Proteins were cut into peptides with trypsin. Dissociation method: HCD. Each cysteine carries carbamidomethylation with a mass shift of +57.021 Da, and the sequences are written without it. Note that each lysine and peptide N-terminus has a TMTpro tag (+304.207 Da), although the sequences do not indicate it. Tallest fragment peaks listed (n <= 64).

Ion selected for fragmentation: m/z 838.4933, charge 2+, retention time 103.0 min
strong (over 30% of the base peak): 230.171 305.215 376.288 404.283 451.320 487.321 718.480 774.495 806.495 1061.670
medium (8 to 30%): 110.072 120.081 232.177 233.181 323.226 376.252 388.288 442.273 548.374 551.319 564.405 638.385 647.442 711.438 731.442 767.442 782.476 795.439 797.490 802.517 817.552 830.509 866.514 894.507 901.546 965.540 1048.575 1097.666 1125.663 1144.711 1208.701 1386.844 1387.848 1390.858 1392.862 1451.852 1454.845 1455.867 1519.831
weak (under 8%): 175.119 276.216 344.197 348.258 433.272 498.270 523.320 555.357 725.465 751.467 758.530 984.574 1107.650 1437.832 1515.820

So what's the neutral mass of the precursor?
Multiplying (m/z − 1.00728) by 2 gives a neutral mass of 1674.972 Da.

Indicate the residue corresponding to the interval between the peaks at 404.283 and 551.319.
The spacing of 147.036 matches methionine (M) with oxidation, whose residue mass is 147.035.

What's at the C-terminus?
Lysine, written K.

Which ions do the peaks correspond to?
mz,ion
451.320,y1
564.405,y2
711.438,y3
782.476,y4
1125.663,y7
404.283,b1
551.319,b2
795.439,b4
894.507,b5
965.540,b6
647.442,y3-CH4SO
718.480,y4-CH4SO
1061.670,y7-CH4SO
1208.701,y8-CH4SO
487.321,b2-CH4SO
731.442,b4-CH4SO
830.509,b5-CH4SO
901.546,b6-CH4SO
1048.575,b7-CH4SO
376.288,a1
523.320,a2
767.442,a4
866.514,a5
806.495,precursor-CH4SO++
344.197,PFV internal
120.081,imm. F
305.215,cleaved tag

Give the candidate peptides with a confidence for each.
* VM[+15.9949]PFVAM[+15.9949]IK: 0.99

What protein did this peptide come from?
Leucine--tRNA ligase, cytoplasmic (LARS1, Q9P2J5, Homo sapiens), residues 989 to 997.

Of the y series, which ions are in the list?
y1, y2, y3, y4 and y7.

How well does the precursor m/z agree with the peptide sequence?
The deviation from the calculated m/z of 838.4922 is +1.3 ppm.

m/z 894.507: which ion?
m/z 894.507, ion b5, the first 5 residues (VMPFV), charge 1+.